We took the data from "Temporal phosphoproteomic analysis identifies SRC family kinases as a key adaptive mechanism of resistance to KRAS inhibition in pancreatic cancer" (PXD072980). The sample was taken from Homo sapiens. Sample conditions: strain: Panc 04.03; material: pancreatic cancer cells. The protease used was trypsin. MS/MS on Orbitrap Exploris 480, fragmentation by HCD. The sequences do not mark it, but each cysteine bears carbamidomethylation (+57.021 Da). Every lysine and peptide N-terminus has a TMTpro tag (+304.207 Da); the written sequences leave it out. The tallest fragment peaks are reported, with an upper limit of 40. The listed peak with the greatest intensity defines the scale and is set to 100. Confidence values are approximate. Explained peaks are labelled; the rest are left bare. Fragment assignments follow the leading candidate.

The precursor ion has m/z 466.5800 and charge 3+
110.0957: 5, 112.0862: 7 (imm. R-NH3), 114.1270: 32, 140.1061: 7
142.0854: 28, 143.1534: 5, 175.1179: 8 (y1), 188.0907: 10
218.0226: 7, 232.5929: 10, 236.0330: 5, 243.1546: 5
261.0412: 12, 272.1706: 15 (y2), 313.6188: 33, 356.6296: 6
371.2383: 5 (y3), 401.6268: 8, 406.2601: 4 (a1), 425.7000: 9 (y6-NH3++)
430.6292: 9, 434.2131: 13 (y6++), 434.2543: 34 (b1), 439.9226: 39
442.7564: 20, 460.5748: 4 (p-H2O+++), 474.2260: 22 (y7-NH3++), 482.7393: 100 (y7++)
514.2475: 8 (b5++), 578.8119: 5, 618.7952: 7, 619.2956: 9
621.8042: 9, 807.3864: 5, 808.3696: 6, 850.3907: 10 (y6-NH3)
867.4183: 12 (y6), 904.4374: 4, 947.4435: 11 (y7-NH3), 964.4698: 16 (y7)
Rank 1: EPPY[Phospho]RVPR
Certainty: 99%
PTMs: phosphorylation on Y4
Chemical formula: C54[13C]7H98N15[15N]2O18P
Explained intensity: 49%
Neutral mass: 1396.718 Da
Order taken from the database: P3-R5